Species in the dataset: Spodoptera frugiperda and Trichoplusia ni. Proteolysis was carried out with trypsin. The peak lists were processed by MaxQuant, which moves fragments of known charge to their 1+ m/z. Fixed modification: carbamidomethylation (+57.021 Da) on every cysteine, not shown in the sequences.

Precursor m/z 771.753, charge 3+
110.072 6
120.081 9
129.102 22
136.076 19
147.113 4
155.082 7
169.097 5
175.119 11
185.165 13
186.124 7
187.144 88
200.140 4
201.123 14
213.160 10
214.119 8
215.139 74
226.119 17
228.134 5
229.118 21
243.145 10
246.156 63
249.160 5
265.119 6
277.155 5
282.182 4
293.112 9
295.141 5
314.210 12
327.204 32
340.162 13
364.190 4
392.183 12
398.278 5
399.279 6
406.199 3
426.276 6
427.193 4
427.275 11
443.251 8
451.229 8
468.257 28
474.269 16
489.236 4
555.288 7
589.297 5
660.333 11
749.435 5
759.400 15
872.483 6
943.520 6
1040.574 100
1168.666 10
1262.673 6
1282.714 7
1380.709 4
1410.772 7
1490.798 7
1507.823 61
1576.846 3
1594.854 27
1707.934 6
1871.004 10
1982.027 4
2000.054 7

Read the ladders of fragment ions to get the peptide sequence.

The precursor ion (m/z 771.753, charge 3+) has a neutral mass of 2312.237 Da.

The y-ion series, read from the C-terminus, with a start of 19.018 (water plus a proton):
y1 175.119: +156.101 = R
y2 246.156: +71.037 = A
y4 474.269: +228.113 = a gap that may be D + L/I, or E + V, or M + P (this step gives no order)
y5 589.297: +115.028 = D
y6 660.333: +71.036 = A
y7 759.400: +99.067 = V
y8 872.483: +113.083 = L/I
y9 943.520: +71.037 = A
y10 1040.574: +97.054 = P
y11 1168.666: +128.092 = K
y12 1282.714: +114.048 = N
y? 1410.772: +128.058 = a gap that may be Q, or A + G (this step gives no order)
y? 1507.823: +97.051 = P
y? 1594.854: +87.031 = S
y? 1707.934: +113.080 = L/I
y? 1871.004: +163.070 = Y
y? 2000.054: +129.050 = E
From the last y ion to the whole peptide (MH+): 313.19 = a gap of unknown composition

The b series goes from the N-terminus, and its starting value is a proton (1.007):
b2 215.139: +214.132 = a gap that may be L/I + T (this step gives no order)
b3 314.210: +99.071 = V
b4 443.251: +129.041 = E

Partial sequence: {214.132}VEYLSP{128.058}NKPALVAD{228.113}AR. Leu and Ile weigh the same, so both are written L.

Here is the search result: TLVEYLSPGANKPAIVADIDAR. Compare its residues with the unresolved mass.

TL accounts for the 214.132 gap (calc. 214.132).
GA accounts for the 128.058 gap (calc. 128.059).
ID accounts for the 228.113 gap (calc. 228.111).
Total: 2312.238 Da calculated, 2312.237 Da from the precursor.

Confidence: high, 99%
Fragment ions: 136.08 = immonium Y | 155.08 = internal PG | 169.10 = internal PA | 175.12 = y1 | 185.17 = internal LV-28 | 187.14 = a2 | 201.12 = internal LS | 213.16 = internal LV | 215.14 = b2 | 226.12 = internal PGA | 229.12 = internal VE | 243.15 = internal NK | 246.16 = y2 | 249.16 = internal YL-28 | 265.12 = internal EY-28 | 277.16 = internal YL | 282.18 = internal PAI | 293.11 = internal EY | 314.21 = b3 | 340.16 = internal PGAN | 364.19 = internal YLS | 392.18 = internal VEY | 406.20 = internal EYL | 443.25 = b4 | 468.26 = internal PGANK | 474.27 = y4 | 589.30 = y5 | 660.33 = y6 | 759.40 = y7 | 872.48 = y8 | 943.52 = y9 | 1040.57 = y10 | 1168.67 = y11 | 1282.71 = y12 | 1410.77 = y14 | 1490.80 = y15-17 | 1507.82 = y15 | 1576.85 = y16-18 | 1594.85 = y16 | 1707.93 = y17 | 1871.00 = y18 | 1982.03 = y19-18 | 2000.05 = y19